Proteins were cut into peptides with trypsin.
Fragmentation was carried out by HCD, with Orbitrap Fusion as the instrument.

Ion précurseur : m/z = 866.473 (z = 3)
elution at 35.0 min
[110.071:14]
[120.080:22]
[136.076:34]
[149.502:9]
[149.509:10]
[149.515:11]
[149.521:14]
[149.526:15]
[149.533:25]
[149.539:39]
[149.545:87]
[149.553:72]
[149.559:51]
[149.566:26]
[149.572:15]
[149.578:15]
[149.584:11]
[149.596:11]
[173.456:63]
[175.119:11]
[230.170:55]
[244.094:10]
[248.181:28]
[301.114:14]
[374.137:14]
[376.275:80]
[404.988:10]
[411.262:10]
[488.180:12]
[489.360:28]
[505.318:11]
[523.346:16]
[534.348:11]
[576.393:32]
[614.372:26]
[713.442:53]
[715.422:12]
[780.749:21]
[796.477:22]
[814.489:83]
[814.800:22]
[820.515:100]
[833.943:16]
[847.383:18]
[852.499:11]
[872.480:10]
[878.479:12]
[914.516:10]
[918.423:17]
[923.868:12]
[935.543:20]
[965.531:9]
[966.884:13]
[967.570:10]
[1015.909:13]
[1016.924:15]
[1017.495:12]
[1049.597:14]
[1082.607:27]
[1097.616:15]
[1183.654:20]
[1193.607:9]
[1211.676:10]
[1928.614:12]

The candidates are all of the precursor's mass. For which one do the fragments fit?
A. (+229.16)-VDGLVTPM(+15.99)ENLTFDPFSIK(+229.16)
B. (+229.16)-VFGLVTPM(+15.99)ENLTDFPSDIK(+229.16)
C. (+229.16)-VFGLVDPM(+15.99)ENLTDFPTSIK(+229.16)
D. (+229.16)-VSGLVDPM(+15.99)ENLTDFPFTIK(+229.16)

(+229.16)-VDGLVTPM(+15.99)ENLTFDPFSIK(+229.16), labeled A. In terms of matched b and y ions, the counts are 10 for A, 3 for B, 3 for C and 2 for D.

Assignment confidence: 99%
Labelled peaks: {"y5": 820.515, "b6": 814.489, "y1": 376.275, "cleaved tag": 230.170, "b5": 713.442, "y3": 576.393, "y2": 489.360, "y7": 1082.607, "b4": 614.372, "b6-H2O": 796.477, "immonium F": 120.080, "y6": 935.543, "y8": 1183.654, "internal PM(+15.99)E": 374.137, "internal PM(+15.99)EN": 488.180, "internal LVTP": 411.262}